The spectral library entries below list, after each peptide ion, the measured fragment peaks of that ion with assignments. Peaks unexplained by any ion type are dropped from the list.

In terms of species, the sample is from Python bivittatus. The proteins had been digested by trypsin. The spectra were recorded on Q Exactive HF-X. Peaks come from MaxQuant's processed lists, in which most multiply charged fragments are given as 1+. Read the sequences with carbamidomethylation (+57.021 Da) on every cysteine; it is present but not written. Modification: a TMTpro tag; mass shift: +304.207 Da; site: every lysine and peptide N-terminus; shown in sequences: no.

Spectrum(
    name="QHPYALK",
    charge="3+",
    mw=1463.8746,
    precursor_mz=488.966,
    ions=[(110.072, 57, "immonium H"), (136.076, 11, "immonium Y"), (207.113, 3, "int(YA-CO)"), (233.128, 54, "int(PY-CO)"), (235.108, 3, "int(YA)"), (235.118, 3, "int(HP)"), (261.123, 27, "int(PY)"), (305.214, 14, "whole tag"), (332.160, 22, "int(PYA)"), (405.278, 15, "a1"), (433.273, 88, "b1"), (448.282, 3, "y5++"), (451.320, 52, "y1"), (542.337, 52, "a2"), (553.304, 2, "b2-NH3"), (564.404, 37, "y2"), (570.332, 100, "b2"), (635.441, 50, "y3"), (667.383, 6, "b3"), (798.504, 22, "y4"), (802.452, 30, "a4"), (830.447, 16, "b4"), (895.557, 13, "y5"), (901.485, 12, "b5")]
)
Match confidence: 99%

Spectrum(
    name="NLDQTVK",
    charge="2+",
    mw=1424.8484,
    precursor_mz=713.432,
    ions=[(305.214, 16, "whole tag"), (391.263, 3, "a1"), (419.258, 20, "b1"), (451.320, 36, "y1"), (504.347, 4, "a2"), (532.343, 9, "b2"), (550.389, 13, "y2"), (647.369, 35, "b3"), (651.436, 14, "y3"), (704.429, 3, "p-H2O++"), (747.435, 4, "a4"), (761.485, 2, "y4-H2O"), (762.470, 6, "y4-NH3"), (775.428, 17, "b4"), (779.495, 14, "y4"), (848.480, 3, "a5"), (858.465, 6, "b5-H2O"), (876.473, 17, "b5"), (894.522, 9, "y5"), (947.550, 3, "a6"), (957.532, 6, "b6-H2O"), (975.544, 16, "b6"), (1007.606, 6, "y6"), (1425.857, 100, "p")]
)
Match confidence: 99%

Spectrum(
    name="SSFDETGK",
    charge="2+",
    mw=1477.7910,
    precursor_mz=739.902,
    ions=[(305.215, 17, "whole tag"), (364.252, 3, "a1"), (392.247, 9, "b1"), (451.283, 2, "a2"), (451.320, 14, "y1"), (479.278, 6, "b2"), (508.342, 15, "y2"), (598.352, 3, "a3"), (609.390, 11, "y3"), (626.346, 4, "b3"), (720.421, 3, "y4-H2O"), (842.419, 2, "a5"), (853.460, 6, "y5"), (870.417, 11, "b5"), (971.463, 10, "b6"), (1000.525, 4, "y6"), (1028.486, 4, "b7"), (1087.561, 6, "y7"), (1478.797, 100, "p")]
)
Match confidence: 99%

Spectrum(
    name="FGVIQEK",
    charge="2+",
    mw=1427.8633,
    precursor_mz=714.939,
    ions=[(305.214, 16, "whole tag"), (424.288, 12, "a1"), (451.320, 22, "y1"), (452.283, 24, "b1"), (509.304, 21, "b2"), (562.352, 2, "y2-H2O"), (580.368, 12, "y2"), (608.373, 41, "b3"), (690.411, 3, "y3-H2O"), (691.393, 8, "y3-NH3"), (693.462, 3, "a4"), (705.932, 1, "p-H2O++"), (708.421, 25, "y3"), (721.457, 29, "b4"), (821.508, 21, "y4"), (849.515, 16, "b5"), (920.573, 4, "y5"), (950.562, 2, "a6"), (977.595, 14, "y6"), (978.552, 13, "b6"), (1428.870, 100, "p")]
)
Match confidence: 99%

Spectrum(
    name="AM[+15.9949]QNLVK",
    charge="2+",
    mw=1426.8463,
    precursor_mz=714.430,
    ions=[(305.214, 28, "whole tag"), (348.257, 15, "a1"), (376.252, 41, "b1"), (451.320, 70, "y1"), (459.289, 9, "b2-CH4SO"), (523.288, 7, "b2"), (550.389, 28, "y2"), (587.348, 8, "b3-CH4SO"), (651.345, 6, "b3"), (663.473, 16, "y3"), (701.391, 14, "b4-CH4SO"), (765.388, 11, "b4"), (777.516, 14, "y4"), (814.475, 28, "b5-CH4SO"), (850.478, 4, "a5"), (878.473, 14, "b5"), (888.548, 4, "y5-NH3"), (905.575, 8, "y5"), (913.544, 29, "b6-CH4SO"), (977.543, 15, "b6"), (988.612, 15, "y6-CH4SO"), (1427.855, 100, "p")]
)
Match confidence: 99%

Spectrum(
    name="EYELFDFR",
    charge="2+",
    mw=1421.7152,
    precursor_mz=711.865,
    ions=[(112.087, 1, "immonium R-NH3"), (120.081, 13, "immonium F"), (136.076, 1, "immonium Y"), (158.092, 5, "y1-NH3"), (175.119, 15, "y1"), (235.107, 2, "int(FD-CO)"), (263.102, 2, "int(FD)"), (293.113, 2, "int(YE)"), (305.161, 8, "y2-NH3"), (305.214, 8, "whole tag"), (322.187, 100, "y2"), (376.186, 1, "int(LFD)"), (406.262, 2, "a1"), (420.188, 2, "y3-NH3"), (434.257, 7, "b1"), (437.214, 1, "y3"), (569.326, 1, "a2"), (597.320, 4, "b2"), (697.366, 8, "y5"), (726.363, 13, "b3"), (811.451, 1, "a4"), (839.447, 8, "b4"), (986.516, 2, "b5"), (989.472, 7, "y7"), (1101.542, 15, "b6"), (1422.720, 22, "p")]
)
Match confidence: 99%